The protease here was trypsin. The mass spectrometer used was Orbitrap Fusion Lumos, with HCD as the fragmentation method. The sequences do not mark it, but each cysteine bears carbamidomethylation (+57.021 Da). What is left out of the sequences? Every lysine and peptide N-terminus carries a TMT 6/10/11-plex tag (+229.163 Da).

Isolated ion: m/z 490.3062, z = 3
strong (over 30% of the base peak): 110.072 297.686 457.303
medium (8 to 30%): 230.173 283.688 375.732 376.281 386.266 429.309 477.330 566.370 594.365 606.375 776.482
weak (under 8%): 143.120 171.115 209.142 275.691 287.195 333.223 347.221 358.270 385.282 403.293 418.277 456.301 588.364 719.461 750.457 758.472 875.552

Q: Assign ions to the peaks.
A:
376.281 → y1 +K
477.330 → y2 +T
606.375 → y3 +E
719.461 → y4 +L
776.482 → y5 +G
875.552 → y6 +V
287.195 → b1 +G
386.266 → b2 +V
457.303 → b3 +A
594.365 → b4 +H
297.686 → b4^2+
347.221 → b5^2+ +V
750.457 → b6 +G
375.732 → b6^2+
588.364 → y3-18
758.472 → y5-18
358.270 → a2
429.309 → a3
566.370 → a4
143.120 → VA-28 internal
171.115 → VA internal
110.072 → immonium H
230.173 → intact tag

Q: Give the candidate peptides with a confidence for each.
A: {"GVAHVGLETK": "99%"}

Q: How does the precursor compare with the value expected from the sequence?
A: The computed m/z is 490.3011; the error is therefore +10.4 ppm.